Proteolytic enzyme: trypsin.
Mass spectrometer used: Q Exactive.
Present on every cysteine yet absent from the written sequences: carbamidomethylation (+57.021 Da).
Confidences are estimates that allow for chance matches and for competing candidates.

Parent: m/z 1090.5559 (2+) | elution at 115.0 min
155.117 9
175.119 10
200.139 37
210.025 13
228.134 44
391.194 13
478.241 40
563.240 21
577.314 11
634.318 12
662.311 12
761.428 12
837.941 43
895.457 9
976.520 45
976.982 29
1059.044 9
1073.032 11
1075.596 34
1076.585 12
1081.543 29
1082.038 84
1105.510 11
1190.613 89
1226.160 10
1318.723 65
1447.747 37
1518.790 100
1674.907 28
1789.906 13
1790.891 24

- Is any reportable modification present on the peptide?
  Nope.

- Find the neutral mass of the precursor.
  By the relation M = (m/z − 1.00728) × 2, M is 2179.097 Da.

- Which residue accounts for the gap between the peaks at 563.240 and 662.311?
  Here the gap is 99.071, a match for valine (V) with its residue mass of 99.068.

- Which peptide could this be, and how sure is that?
  1. NLYDGVAEKDVNTALVMTAR - confident

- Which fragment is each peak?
  y1: 175.12
y4: 478.24
y5: 577.31
y7: 761.43
y9: 976.52
y10: 1075.60
y11: 1190.61
y12: 1318.72
y13: 1447.75
y14: 1518.79
y16++: 837.94
y17: 1789.91
y17++: 895.46
y18++: 976.98
b2: 228.13
b3: 391.19
b5: 563.24
b6: 662.31
b10: 1105.51
a2: 200.14
a6: 634.32
prec-H2O++: 1081.54
prec-NH3++: 1082.04

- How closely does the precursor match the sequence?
  With a calculated m/z of 1090.5544, the error comes to +1.3 ppm.